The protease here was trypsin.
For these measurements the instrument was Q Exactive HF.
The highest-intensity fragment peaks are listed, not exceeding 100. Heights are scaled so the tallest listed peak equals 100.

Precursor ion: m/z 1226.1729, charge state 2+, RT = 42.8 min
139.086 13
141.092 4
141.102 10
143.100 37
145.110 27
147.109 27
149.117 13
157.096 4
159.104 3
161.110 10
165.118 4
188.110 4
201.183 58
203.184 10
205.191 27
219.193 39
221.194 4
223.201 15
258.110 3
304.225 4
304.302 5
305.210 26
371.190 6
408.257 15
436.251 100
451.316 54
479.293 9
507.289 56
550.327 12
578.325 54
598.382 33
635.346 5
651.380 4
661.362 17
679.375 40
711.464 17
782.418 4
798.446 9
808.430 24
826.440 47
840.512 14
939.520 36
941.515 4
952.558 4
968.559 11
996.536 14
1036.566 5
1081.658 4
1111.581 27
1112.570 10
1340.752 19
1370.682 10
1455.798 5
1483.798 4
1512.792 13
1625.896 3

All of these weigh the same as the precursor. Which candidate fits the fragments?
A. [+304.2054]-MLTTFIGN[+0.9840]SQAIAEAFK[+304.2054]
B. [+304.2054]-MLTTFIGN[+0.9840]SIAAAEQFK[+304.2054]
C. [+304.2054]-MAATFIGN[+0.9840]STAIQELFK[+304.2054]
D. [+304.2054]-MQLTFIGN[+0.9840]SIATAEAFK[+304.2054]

Best fit: C

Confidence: 99%
Assigned peaks: b1 at 436.251 | b2 at 507.289 | b3 at 578.325 | y1 at 451.316 | b5 at 826.440 | b4 at 679.375 | b6 at 939.520 | y2 at 598.382 | b8 at 1111.581 | tag ion at 305.210 | b5-H2O at 808.430 | y9 at 1340.752 | y3 at 711.464 | b4-H2O at 661.362 | a1 at 408.257 | y4 at 840.512 | b7 at 996.536 | y11 at 1512.792 | a3 at 550.327 | y5 at 968.559 | b11 at 1370.682 | a5 at 798.446 | a2 at 479.293 | int(IQE) at 371.190 | y10 at 1455.798 | y6 at 1081.658 | a4 at 651.380 | b12 at 1483.798 | y12 at 1625.896 | int(QE) at 258.110